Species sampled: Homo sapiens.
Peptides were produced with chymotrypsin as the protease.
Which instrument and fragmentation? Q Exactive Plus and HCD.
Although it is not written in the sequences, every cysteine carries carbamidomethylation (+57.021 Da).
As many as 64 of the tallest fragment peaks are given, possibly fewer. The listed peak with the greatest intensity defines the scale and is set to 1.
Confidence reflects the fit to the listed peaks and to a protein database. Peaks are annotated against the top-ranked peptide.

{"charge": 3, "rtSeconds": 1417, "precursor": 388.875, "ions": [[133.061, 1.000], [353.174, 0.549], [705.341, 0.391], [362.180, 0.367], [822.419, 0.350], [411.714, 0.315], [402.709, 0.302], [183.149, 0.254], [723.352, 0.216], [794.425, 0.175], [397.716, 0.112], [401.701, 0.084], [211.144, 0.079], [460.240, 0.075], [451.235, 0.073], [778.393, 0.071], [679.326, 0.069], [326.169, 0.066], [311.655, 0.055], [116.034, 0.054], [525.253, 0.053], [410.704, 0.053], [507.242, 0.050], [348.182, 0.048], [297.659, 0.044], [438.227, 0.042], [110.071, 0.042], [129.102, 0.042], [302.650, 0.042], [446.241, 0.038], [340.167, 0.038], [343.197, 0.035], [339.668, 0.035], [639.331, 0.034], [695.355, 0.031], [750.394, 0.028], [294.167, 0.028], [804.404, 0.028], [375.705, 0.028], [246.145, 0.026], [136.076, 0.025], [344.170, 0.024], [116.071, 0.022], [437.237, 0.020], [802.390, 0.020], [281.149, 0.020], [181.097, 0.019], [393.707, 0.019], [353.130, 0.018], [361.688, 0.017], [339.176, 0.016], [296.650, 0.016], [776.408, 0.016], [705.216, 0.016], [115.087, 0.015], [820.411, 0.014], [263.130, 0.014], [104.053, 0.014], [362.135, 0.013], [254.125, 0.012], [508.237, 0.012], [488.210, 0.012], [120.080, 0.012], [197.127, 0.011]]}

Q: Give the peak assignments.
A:
y(1): 133.061
b(7)-H2O^2: 353.174
b(7)-H2O: 705.341
b(7)^2: 362.180
b(8): 822.419
b(8)^2: 411.714
b(8)-H2O^2: 402.709
internal-PI-CO: 183.149
b(7): 723.352
a(8): 794.425
internal-PI: 211.144
b(9)^2: 460.240
b(9)-H2O^2: 451.235
y(3)-NH3: 326.169
b(6)^2: 311.655
y(1)-NH3: 116.034
b(5): 525.253
b(5)-H2O: 507.242
H immonium: 110.071
b(6)-H2O^2: 302.650
y(3): 343.197
a(7): 695.355
b(2): 294.167
b(8)-H2O: 804.404
y(2): 246.145
b(5)^2: 263.130
b(5)-H2O^2: 254.125
internal-VP: 197.127

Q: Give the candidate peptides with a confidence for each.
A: HRSGSPTVPIN
Estimated probability: 0.99
Close rivals: none

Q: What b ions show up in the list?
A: b2, b5, b6, b7, b8 and b9.

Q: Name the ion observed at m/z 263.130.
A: Ion: b(5)^2. m/z: 263.130. Corresponds to the first 5 residues (HRSGS), charge 2+.

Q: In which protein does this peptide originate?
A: Isoform Delta 12 of Calcium/calmodulin-dependent protein kinase type II subunit delta (CAMK2D, Q13557-12), residues 468 to 478.

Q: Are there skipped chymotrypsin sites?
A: It has none.